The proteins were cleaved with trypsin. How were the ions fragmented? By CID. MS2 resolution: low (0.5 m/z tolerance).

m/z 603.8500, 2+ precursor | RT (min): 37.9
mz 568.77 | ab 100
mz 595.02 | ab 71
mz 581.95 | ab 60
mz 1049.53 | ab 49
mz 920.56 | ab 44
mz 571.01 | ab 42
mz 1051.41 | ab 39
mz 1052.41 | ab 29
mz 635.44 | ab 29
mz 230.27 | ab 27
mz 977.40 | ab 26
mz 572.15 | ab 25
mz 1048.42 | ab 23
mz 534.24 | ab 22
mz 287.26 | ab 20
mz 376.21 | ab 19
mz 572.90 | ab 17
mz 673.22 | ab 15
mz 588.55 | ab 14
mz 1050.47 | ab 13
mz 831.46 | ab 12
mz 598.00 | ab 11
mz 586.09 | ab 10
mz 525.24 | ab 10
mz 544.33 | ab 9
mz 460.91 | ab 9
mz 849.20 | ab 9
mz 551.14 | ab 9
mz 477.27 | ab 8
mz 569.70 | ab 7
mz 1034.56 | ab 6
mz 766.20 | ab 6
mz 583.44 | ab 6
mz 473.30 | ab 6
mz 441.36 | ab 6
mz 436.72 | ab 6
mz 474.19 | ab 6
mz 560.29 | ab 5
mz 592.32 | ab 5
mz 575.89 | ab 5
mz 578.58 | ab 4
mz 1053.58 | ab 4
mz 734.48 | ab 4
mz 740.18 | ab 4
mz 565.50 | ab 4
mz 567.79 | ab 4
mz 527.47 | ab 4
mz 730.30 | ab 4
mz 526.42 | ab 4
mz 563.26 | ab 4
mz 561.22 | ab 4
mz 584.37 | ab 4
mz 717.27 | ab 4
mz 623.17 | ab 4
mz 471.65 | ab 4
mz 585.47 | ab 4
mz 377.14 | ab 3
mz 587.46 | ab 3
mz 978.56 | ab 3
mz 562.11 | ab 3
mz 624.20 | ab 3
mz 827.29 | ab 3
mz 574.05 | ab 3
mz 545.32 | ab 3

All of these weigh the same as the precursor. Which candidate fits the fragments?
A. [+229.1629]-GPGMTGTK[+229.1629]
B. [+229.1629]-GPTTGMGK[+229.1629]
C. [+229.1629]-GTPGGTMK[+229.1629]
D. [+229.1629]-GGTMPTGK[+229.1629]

Selected: A, [+229.1629]-GPGMTGTK[+229.1629]. Matching b and y ions: 13 for A, 6 for B, 5 for C and 8 for D.

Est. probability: 99%
Interpreted peaks: b1 287.26; y1 376.21; y1 isotope 377.14; b3 441.36; y7++ 460.91; y2 477.27; y3 534.24; a4 544.33; precursor-H2O++ 595.02; y4 635.44; b5 673.22; b6 730.30; b7 831.46; y7 920.56